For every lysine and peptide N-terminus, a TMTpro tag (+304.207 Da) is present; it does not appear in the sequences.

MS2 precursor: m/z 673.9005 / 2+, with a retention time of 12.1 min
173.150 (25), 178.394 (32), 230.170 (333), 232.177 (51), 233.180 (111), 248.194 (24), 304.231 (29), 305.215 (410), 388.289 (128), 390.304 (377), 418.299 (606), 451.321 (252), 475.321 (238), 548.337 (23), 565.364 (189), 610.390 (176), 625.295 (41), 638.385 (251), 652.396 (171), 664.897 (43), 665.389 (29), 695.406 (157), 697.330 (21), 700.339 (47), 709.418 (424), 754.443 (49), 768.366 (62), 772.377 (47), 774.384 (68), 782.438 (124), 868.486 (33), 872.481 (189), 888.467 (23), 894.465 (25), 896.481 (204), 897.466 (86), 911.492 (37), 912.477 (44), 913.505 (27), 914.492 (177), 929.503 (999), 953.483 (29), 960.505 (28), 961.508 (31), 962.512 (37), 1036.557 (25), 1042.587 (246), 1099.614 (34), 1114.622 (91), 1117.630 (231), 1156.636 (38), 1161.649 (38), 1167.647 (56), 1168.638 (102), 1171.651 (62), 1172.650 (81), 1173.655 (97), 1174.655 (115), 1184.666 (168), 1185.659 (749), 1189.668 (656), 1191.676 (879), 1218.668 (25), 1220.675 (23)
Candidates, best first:
* IGYGSNK (prob. 99%)
Calculated mass: 1345.7851 Da | Mass error: +1.0 ppm | Intensity explained: 49% | Cleavages seen: 6 of 6 | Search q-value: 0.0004 | Protein match: Large ribosomal subunit protein eL32 (RPL32, P38061) | Species: Saccharomyces cerevisiae | Precursor neutral mass: 1345.786 Da
Explained peaks:
* 305.215 = intact tag
* 390.304 = a1
* 418.299 = b1
* 451.321 = y1
* 475.321 = b2
* 548.337 = y2-NH3
* 565.364 = y2
* 610.390 = a3
* 638.385 = b3
* 652.396 = y3
* 664.897 = p-H2O++
* 665.389 = p-NH3++
* 695.406 = b4
* 709.418 = y4
* 754.443 = a5
* 782.438 = b5
* 868.486 = a6
* 872.481 = y5
* 896.481 = b6
* 911.492 = y6-H2O
* 912.477 = y6-NH3
* 929.503 = y6

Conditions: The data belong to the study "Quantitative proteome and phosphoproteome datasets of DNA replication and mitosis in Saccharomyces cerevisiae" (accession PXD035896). The sample derives from Saccharomyces cerevisiae. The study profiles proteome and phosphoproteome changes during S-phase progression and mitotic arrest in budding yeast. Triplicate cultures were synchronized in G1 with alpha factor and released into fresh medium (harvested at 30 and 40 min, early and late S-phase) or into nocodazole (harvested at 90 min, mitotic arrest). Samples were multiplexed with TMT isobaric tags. Cells harvested by centrifugation, rinsed with 20% TCA, digested, TMT-labelled and multiplexed; proteome and phosphopeptide-enriched fractions analysed on Orbitrap Fusion Lumos and Orbitrap Eclipse. Sample conditions: strain: W303; material: cells; genotype: wild type; medium: YEPD (yeast extract, peptone, glucose); method: TMT isobaric labelling. The proteins underwent trypsin digestion. Fragmentation method: HCD.